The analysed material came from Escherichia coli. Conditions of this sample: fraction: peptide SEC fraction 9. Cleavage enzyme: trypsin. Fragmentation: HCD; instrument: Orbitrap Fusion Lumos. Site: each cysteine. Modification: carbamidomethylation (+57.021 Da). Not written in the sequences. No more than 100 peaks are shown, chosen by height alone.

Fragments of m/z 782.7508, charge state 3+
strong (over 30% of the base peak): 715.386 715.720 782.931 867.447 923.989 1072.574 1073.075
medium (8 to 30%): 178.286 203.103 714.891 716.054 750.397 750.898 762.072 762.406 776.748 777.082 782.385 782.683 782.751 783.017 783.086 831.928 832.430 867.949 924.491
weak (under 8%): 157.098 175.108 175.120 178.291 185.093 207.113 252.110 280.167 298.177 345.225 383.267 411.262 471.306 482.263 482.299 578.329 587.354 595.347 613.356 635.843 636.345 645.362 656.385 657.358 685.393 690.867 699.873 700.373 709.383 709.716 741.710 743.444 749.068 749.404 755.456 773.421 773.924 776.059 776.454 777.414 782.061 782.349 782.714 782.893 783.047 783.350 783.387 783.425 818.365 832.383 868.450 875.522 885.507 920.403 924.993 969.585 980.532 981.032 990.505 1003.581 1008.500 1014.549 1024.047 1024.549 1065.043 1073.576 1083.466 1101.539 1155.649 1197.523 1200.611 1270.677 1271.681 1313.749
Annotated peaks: 175.120 is y1 +R | 471.306 is y4 +PAK | 656.385 is y6 +GQ | 755.456 is y7 +V | 969.585 is y9 +TL | 1155.649 is y11 +GE | 578.329 is y11++ | 1270.677 is y12 +D | 635.843 is y12++ | 699.873 is y13++ +Q | 750.397 is y14++ +T | 831.928 is y15++ +Y | 867.447 is y16++ +A | 923.989 is y17++ +I | 980.532 is y18++ +I | 1024.047 is y19++ +S | 1072.574 is y20++ +P | 715.386 is y20+++ | 749.068 is y21+++ +T | 203.103 is b2 +TT | 613.356 is b6 | 690.867 is y13-H2O++ | 185.093 is b2-H2O | 482.263 is b5-H2O | 595.347 is b6-H2O | 175.108 is a2 | 776.748 is p-H2O+++ | 782.751 is p+++ | 157.098 is internal VG | 280.167 is internal PSI-H2O | 298.177 is internal PSI | 411.262 is internal PSII | 482.299 is internal PSIIA | 645.362 is internal PSIIAY | 636.345 is y12++ M+1 | 700.373 is y13++ M+1 | 715.720 is y20+++ M+1 | 716.054 is y20+++ M+2 | 749.404 is y21+++ M+1 | 750.898 is y14++ M+1 | 777.082 is p-H2O+++ M+1 | 777.414 is p-H2O+++ M+2 | 832.430 is y15++ M+1 | 867.949 is y16++ M+1 | 868.450 is y16++ M+2 | 924.491 is y17++ M+1 | 924.993 is y17++ M+2 | 981.032 is y18++ M+1 | 1024.549 is y19++ M+1 | 1073.075 is y20++ M+1 | 1073.576 is y20++ M+2 | 1271.681 is y12 M+1
Assignment: TTPSIIAYTQDGETLVGQPAKR, near certain, 99%
Molecular formula: C102H168N28O35
Error: +3.4 ppm
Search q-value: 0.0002
Protein match: Chaperone protein DnaK (dnaK, P0A6Z0)
Residues: 35-56
Taxon: Escherichia coli